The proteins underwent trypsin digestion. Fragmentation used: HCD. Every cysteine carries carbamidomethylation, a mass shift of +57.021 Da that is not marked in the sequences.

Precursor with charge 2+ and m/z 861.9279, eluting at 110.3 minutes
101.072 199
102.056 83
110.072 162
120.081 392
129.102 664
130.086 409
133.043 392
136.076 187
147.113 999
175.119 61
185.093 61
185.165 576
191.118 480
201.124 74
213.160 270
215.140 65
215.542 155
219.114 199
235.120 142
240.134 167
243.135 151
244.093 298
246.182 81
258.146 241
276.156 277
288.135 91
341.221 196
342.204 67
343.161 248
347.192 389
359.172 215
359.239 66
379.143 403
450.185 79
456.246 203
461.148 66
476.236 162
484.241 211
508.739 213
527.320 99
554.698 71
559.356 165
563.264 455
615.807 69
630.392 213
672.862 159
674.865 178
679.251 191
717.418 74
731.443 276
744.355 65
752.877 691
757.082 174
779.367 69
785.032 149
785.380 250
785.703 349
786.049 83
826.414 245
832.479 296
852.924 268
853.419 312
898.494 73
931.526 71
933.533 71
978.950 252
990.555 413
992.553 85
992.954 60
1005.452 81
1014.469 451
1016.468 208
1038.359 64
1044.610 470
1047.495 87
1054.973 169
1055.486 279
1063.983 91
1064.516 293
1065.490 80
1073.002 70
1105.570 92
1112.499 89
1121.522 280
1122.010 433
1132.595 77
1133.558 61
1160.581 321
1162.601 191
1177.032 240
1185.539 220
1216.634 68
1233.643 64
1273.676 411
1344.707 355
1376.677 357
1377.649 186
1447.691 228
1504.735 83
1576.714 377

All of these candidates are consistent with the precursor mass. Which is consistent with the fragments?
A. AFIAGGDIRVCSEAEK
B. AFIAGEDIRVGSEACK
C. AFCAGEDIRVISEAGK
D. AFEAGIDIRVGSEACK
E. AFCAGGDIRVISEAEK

E
Matched b and y ions per candidate: 13 for A, 7 for B, 12 for C, 7 for D and 23 for E.

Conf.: 0.99
Matched peaks:
  147.113 y1
  752.877 y14^2
  129.102 y1-H2O
  185.165 int VI-CO
  191.118 a2
  1044.610 y9
  563.264 y5
  1273.676 y12
  130.086 y1-NH3
  379.143 b3
  120.081 Imm-F
  133.043 Imm-C(cam)
  347.192 y3
  1576.714 b15
  1376.677 b13
  1344.707 y13
  1160.581 b11
  853.419 parent-NH3^2
  276.156 y2
  213.160 int VI
  852.924 parent-H2O^2
  343.161 int GGDI
  826.414 y15^2
  258.146 y2-H2O
  1447.691 b14
  219.114 b2
  679.251 b7
  476.236 y4
  672.862 y13^2
  1047.495 b10
  1504.735 y14
  102.056 Imm-E
  450.185 b4
  1132.595 a11
  201.124 int IS
  931.526 y8
  615.807 b12-NH3^2
  1216.634 y11
  744.355 y14-NH3^2